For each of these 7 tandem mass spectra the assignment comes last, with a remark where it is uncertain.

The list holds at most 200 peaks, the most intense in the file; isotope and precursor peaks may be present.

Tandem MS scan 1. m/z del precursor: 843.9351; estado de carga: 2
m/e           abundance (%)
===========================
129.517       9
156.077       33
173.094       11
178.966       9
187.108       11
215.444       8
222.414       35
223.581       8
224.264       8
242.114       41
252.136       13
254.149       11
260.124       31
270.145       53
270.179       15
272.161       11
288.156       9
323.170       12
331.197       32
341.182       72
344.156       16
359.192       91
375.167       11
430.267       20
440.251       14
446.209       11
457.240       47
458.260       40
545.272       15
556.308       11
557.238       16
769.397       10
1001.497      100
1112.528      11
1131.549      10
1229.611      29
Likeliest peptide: VSTAVVEPYNAVLSTH, confident, 99%
Bond coverage: 9 of 15
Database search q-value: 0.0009
Neutral mass: 1685.856 Da
Cleavage: one end was not made by the enzyme
Labelled peaks: 156.077: y1 | 173.094: int(TA) | 187.108: b2 | 242.114: int(STA-H2O) | 254.149: int(TAV-H2O) | 260.124: int(STA) | 270.145: b3-H2O | 270.179: int(AVV) | 272.161: int(TAV) | 288.156: b3 | 331.197: a4 | 341.182: b4-H2O | 344.156: y3 | 359.192: b4 | 375.167: int(PYN) | 430.267: a5 | 440.251: b5-H2O | 457.240: y4 | 458.260: b5 | 545.272: int(PYNAV) | 556.308: y5 | 1001.497: y9 | 1112.528: y10-H2O | 1229.611: y11

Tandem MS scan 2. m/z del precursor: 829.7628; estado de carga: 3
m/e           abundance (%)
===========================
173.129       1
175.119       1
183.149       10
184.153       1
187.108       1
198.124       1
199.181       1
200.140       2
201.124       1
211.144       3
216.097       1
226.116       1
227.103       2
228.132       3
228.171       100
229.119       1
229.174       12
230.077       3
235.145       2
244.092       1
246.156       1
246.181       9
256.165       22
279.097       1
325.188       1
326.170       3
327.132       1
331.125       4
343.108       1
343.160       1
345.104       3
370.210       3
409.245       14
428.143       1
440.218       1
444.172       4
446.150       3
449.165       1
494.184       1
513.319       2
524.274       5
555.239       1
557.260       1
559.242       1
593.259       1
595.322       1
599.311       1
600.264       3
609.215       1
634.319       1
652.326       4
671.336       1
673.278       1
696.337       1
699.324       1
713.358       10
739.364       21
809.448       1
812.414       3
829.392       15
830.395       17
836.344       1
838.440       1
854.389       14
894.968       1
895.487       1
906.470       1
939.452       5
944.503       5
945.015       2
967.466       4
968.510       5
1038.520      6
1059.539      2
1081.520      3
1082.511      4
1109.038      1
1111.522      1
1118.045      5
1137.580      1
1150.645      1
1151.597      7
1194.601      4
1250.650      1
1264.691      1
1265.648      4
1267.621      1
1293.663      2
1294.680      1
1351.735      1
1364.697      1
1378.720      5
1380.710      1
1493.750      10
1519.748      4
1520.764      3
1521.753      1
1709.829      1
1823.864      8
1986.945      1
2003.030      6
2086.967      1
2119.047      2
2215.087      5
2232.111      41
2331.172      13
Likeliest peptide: (+57.02)-VVNDDVLRPEVLNLDSGADYVK, probable, 85% or none of these, unlikely, 15%
Bond coverage: 18 of 21
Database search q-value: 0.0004
Neutral mass: 2486.267 Da
Labelled peaks: 200.140: int(LN-CO) | 201.124: int(EV-CO) | 216.097: int(SGA) | 227.103: int(PE) | 228.132: int(LN) | 228.171: a2 | 229.119: int(EV) | 229.174: a2 M+1 | 230.077: int(ND) | 244.092: int(GAD) | 246.181: y2 | 256.165: b2 | 279.097: int(DY) | 326.170: int(PEV) | 331.125: int(DSGA) | 343.160: int(NLD) | 345.104: int(NDD) | 370.210: b3 | 409.245: y3 | 444.172: int(VNDD) | 524.274: y4 | 600.264: b5 | 634.319: y6-H2O | 652.326: y6 | 671.336: a6 | 699.324: b6 | 739.364: y7 | 812.414: b7 | 838.440: y15^2 | 854.389: y8 | 894.968: y16^2 | 944.503: y17^2 | 967.466: y9 | 968.510: b8 | 1059.539: y19^2 | 1081.520: y10 | 1194.601: b10 | 1293.663: b11 | 1519.748: y14 | 1520.764: y14 M+1 | 2003.030: y18 | 2215.087: y20-NH3 | 2232.111: y20 | 2331.172: y21

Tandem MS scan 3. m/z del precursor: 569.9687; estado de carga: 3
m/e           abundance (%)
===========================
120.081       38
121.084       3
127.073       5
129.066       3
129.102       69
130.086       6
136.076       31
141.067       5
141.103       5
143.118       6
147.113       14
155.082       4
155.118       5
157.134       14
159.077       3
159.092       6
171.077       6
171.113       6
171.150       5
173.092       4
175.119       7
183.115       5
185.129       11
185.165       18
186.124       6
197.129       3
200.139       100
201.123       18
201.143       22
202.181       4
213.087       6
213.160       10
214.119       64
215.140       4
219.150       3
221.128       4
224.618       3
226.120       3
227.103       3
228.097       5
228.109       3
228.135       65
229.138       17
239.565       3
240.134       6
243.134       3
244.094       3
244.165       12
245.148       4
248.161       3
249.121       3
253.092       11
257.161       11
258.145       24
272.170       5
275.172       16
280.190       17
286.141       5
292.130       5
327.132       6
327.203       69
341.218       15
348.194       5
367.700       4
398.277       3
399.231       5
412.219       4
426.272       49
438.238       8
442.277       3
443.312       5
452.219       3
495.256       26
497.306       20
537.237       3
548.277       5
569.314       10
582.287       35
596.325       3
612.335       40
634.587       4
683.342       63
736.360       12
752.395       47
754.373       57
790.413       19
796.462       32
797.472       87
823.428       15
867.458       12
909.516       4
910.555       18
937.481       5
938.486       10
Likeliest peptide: (+57.02)-VGLVADASALATSGYQK, likely, 75% or none of these, unlikely, 25%
Neutral mass: 1706.884 Da
Labelled peaks: 129.102: a1 | 130.086: y1-NH3 | 136.076: imm(Y) | 141.067: int(AS-H2O) | 143.118: int(GL-CO) | 147.113: y1 | 155.082: int(AT-H2O) | 157.134: int(AL-CO) | 159.077: int(AS) | 171.113: int(GL) | 173.092: int(AT) | 185.129: int(AL) | 185.165: int(LV-CO) | 186.124: a2 | 213.160: int(LV) | 214.119: b2 | 257.161: y2-H2O | 258.145: y2-NH3 | 275.172: y2 | 286.141: int(VAD) | 292.130: int(YQ) | 327.203: b3 | 341.218: int(GLVA) | 398.277: a4 | 426.272: b4 | 438.238: y3 | 495.256: y4 | 497.306: b5 | 582.287: y5 | 612.335: b6 | 683.342: y6 | 736.360: y7-H2O | 752.395: b8-H2O | 754.373: y7 | 823.428: b9-H2O | 867.458: y8 | 938.486: y9

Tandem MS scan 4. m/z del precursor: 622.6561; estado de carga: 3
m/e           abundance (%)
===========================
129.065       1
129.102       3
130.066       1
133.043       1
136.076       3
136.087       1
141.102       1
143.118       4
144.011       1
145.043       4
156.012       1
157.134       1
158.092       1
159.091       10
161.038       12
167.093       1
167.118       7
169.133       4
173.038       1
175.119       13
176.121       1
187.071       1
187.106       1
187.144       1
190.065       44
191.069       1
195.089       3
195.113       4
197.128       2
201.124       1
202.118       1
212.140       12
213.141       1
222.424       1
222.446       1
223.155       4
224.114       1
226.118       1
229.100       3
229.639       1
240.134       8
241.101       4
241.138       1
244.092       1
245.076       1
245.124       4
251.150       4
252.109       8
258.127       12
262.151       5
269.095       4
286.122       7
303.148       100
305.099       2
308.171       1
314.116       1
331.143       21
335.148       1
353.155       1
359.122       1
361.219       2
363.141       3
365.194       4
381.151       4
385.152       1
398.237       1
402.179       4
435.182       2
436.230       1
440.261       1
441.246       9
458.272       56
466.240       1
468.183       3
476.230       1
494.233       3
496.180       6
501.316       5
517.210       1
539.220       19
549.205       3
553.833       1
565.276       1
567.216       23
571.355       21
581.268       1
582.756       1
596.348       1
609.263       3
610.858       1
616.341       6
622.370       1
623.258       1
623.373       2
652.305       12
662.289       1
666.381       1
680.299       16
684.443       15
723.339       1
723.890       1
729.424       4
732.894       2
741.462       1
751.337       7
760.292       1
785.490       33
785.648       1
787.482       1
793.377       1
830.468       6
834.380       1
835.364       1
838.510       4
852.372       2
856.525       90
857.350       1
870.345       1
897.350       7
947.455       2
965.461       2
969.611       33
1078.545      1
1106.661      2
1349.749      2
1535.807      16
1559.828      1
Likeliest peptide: (+57.02)-C(+57.02)LADEGGHIATLLPVSR, likely, 65% or none of these, unlikely, 35%
Neutral mass: 1864.946 Da
Labelled peaks: 133.043: imm(C(cam)) | 158.092: y1-NH3 | 167.093: int(GH-CO) | 169.133: int(PV-CO) | 175.119: y1 | 176.121: y1 M+1 | 187.071: int(AD) | 187.106: int(VS) | 190.065: a1 | 191.069: a1 M+1 | 195.089: int(GH) | 197.128: int(PV) | 223.155: int(HI-CO) | 229.639: y4^2 | 244.092: int(EGG) | 245.076: int(DE) | 245.124: y2-NH3 | 251.150: int(HI) | 252.109: int(GGH) | 262.151: y2 | 303.148: a2 | 308.171: int(GHI) | 331.143: b2 | 359.122: int(DEGG) | 361.219: y3 | 365.194: int(GGHI) | 381.151: int(EGGH) | 402.179: b3 | 440.261: y4-H2O | 441.246: y4-NH3 | 458.272: y4 | 517.210: b4 | 553.833: y10^2 | 571.355: y5 | 582.756: b11-H2O^2 | 610.858: y12^2 | 666.381: y13-H2O^2 | 684.443: y6 | 723.890: y14-H2O^2 | 732.894: y14^2 | 760.292: b7 | 785.490: y7 | 838.510: y8-H2O | 856.525: y8 | 897.350: b8 | 969.611: y9 | 1106.661: y10 | 1349.749: y13 | 1535.807: y15

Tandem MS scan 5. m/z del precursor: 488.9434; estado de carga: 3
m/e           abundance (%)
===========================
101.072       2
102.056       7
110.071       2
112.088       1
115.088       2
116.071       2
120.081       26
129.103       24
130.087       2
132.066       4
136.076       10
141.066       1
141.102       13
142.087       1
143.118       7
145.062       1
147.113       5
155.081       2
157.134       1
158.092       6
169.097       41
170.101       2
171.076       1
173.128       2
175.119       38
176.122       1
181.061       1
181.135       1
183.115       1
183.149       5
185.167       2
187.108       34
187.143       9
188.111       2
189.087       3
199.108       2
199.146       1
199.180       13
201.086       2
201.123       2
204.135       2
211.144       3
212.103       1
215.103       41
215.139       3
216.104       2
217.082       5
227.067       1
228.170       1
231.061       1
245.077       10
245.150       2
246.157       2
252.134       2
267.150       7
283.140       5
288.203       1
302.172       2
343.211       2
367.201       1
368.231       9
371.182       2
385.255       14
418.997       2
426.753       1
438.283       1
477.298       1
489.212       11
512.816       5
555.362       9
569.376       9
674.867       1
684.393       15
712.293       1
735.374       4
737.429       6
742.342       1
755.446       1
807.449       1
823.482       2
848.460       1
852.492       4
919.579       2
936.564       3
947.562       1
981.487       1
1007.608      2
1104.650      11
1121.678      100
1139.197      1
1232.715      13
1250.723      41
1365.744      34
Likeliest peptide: VDEPALREGLPLR, confident, 99%
Bond coverage: 9 of 12
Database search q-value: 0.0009
Neutral mass: 1463.808 Da
Cleavage: one end was not made by the enzyme
Labelled peaks: 102.056: imm(E) | 112.088: imm(R-NH3) | 141.102: int(PA-CO) | 158.092: y1-NH3 | 169.097: int(PA) | 170.101: int(PA) M+1 | 175.119: y1 | 176.122: y1 M+1 | 183.149: int(LP-CO) | 187.108: a2 | 188.111: a2 M+1 | 211.144: int(LP) | 215.103: b2 | 216.104: b2 M+1 | 217.082: int(DE-CO) | 227.067: int(DE-H2O) | 245.077: int(DE) | 288.203: y2 | 368.231: y3-NH3 | 385.255: y3 | 438.283: int(PALR) | 477.298: y8^2 | 512.816: y9^2 | 555.362: y5 | 674.867: y12-NH3^2 | 823.482: y7-NH3 | 936.564: y8-NH3 | 1007.608: y9-NH3 | 1104.650: y10-NH3 | 1121.678: y10 | 1232.715: y11-H2O | 1250.723: y11 | 1365.744: y12

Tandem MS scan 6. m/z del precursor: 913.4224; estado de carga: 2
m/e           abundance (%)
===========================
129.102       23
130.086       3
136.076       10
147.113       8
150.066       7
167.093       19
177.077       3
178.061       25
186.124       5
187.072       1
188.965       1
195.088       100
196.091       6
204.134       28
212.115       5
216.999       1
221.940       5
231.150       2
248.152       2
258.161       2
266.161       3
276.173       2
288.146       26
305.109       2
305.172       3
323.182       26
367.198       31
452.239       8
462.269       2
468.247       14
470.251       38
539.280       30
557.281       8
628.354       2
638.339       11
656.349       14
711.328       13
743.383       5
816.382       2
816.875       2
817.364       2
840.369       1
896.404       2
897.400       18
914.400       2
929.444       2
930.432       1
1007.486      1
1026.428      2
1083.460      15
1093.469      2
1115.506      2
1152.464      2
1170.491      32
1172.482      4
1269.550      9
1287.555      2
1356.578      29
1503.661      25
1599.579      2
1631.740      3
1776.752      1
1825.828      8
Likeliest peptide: GHKFSVSGEGEGDATYGK, confident, 99%
Bond coverage: 15 of 17
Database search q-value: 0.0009
Neutral mass: 1824.830 Da
Cleavage: one end was not made by the enzyme
Labelled peaks: 129.102: y1-H2O | 130.086: y1-NH3 | 136.076: imm(Y) | 147.113: y1 | 167.093: a2 | 177.077: b2-H2O | 186.124: y2-H2O | 187.072: int(GE) | 195.088: b2 | 196.091: b2 M+1 | 204.134: y2 | 266.161: int(HK) | 305.172: b3-H2O | 323.182: b3 | 367.198: y3 | 452.239: b4-H2O | 462.269: int(KFSV) | 468.247: y4 | 470.251: b4 | 539.280: y5 | 557.281: b5 | 628.354: a6 | 638.339: b6-H2O | 656.349: b6 | 711.328: y7 | 743.383: b7 | 816.382: y16^2 | 840.369: y8 | 897.400: y9 | 929.444: b9 | 1026.428: y10 | 1083.460: y11 | 1115.506: b11 | 1152.464: y12-H2O | 1170.491: y12 | 1269.550: y13 | 1287.555: b13 | 1356.578: y14 | 1503.661: y15 | 1631.740: y16 | 1825.828: prec

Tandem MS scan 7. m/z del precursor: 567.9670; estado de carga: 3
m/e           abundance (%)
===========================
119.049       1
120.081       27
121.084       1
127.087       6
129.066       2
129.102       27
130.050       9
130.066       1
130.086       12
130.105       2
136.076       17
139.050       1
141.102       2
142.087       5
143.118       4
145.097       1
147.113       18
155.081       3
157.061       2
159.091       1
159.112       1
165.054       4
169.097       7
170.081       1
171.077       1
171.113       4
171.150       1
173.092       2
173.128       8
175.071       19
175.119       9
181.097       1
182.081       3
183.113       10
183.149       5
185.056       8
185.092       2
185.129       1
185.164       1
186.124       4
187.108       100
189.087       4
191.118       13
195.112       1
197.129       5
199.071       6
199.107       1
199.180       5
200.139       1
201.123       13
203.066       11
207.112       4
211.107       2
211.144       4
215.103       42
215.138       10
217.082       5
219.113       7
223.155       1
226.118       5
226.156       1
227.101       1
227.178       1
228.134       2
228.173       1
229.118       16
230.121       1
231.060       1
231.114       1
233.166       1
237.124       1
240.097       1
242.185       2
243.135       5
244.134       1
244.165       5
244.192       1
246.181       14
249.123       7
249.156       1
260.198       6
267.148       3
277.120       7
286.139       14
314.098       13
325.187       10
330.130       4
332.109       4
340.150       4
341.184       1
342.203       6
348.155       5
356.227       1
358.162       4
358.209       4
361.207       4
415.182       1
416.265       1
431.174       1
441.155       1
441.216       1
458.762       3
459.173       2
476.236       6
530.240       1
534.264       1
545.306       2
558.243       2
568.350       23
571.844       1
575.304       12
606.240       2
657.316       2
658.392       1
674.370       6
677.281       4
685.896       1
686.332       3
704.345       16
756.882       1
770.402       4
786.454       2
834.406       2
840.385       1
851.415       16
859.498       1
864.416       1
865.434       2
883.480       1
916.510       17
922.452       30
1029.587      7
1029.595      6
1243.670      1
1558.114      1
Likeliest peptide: DSEVEIIGK(+57.02)GEEVIK, likely, 65% or DSEVEIIGKGE(+57.02)EVIK, unlikely, 5% or DSEVEIIGKGEE(+57.02)VIK, unlikely, 5% or none of these, unlikely, 25%
The peaks do not settle the modification site.
Neutral mass: 1700.879 Da
Labelled peaks (first sequence): 129.102: y1-H2O | 130.086: y1-NH3 | 147.113: y1 | 175.071: a2 | 185.056: b2-H2O | 203.066: b2 | 242.185: y2-H2O | 260.198: y2 | 314.098: b3-H2O | 332.109: b3 | 431.174: b4 | 458.762: y8^2 | 534.264: b10-H2O^2 | 571.844: y10^2 | 674.370: y6 | 685.896: y12^2 | 859.498: y7 | 916.510: y8 | 1029.595: y9

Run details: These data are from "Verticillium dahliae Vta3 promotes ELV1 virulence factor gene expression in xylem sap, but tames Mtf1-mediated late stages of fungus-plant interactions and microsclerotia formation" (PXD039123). The sample originates from Verticillium dahliae JR2. Mycelium grown 5 days in potato dextrose medium; protein extraction, GFP-Trap agarose pull-down, chloroform-methanol extraction, trypsin digest with RapiGest, StageTip cleanup; nanoLC-MS/MS on Q Exactive HF (HCD), MaxQuant/Perseus label-free analysis. Peptides were produced with trypsin as the protease. Instrument of acquisition: Q Exactive HF. These are deconvoluted peaks, so an ion of higher charge, the precursor included, can appear at its 1+ m/z.